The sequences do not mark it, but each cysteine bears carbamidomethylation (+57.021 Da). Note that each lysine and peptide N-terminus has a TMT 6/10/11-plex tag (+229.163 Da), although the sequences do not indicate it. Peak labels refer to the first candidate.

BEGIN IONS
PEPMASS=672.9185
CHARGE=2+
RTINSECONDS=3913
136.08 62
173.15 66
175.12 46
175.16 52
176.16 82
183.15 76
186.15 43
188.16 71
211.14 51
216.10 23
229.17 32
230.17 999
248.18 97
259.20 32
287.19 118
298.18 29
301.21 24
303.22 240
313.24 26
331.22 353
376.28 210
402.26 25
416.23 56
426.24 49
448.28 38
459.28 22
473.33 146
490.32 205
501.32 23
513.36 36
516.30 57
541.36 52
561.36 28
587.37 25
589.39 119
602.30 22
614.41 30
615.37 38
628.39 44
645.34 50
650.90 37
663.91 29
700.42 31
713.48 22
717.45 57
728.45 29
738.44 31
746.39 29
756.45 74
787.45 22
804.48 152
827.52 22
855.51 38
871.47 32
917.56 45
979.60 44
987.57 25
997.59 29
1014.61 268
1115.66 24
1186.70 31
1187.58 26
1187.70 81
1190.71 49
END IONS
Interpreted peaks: 376.28 is y1 +K | 490.32 is y2 +N | 589.39 is y3 +V | 717.45 is y4 +Q | 804.48 is y5 +S | 917.56 is y6 +L | 1014.61 is y7 +P | 331.22 is b1 +T | 541.36 is b3 +PL | 628.39 is b4 +S | 756.45 is b5 +Q | 855.51 is b6 +V | 700.42 is y4-NH3 | 787.45 is y5-NH3 | 997.59 is y7-NH3 | 738.44 is b5-H2O | 303.22 is a1 | 513.36 is a3 | 728.45 is a5 | 827.52 is a6 | 663.91 is prec-H2O^2+ | 183.15 is internal PL-CO | 211.14 is internal PL | 216.10 is internal SQ | 298.18 is internal PLS | 426.24 is internal PLSQ | 230.17 is tag ion
Sequences that fit:
  TPLSQVNK, 0.99
PTMs: only the fixed ones; Theoretical neutral mass: 1343.8178 Da; Precursor mass error: +3.4 ppm; Share of listed intensity explained: 66%; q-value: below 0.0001; Measured neutral mass: 1343.822 Da; Residues the ladder does not order: none

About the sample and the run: Sample from Mus musculus. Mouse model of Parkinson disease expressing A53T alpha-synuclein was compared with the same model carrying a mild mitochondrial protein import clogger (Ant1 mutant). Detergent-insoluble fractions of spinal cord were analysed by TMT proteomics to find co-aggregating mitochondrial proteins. The sample: material: spinal cord, Triton X-100 insoluble fraction; extract: 0.5% Triton X-100 insoluble fraction. Proteins were subjected to digestion with trypsin. The mass spectrometer used for acquisition was Orbitrap Fusion Lumos.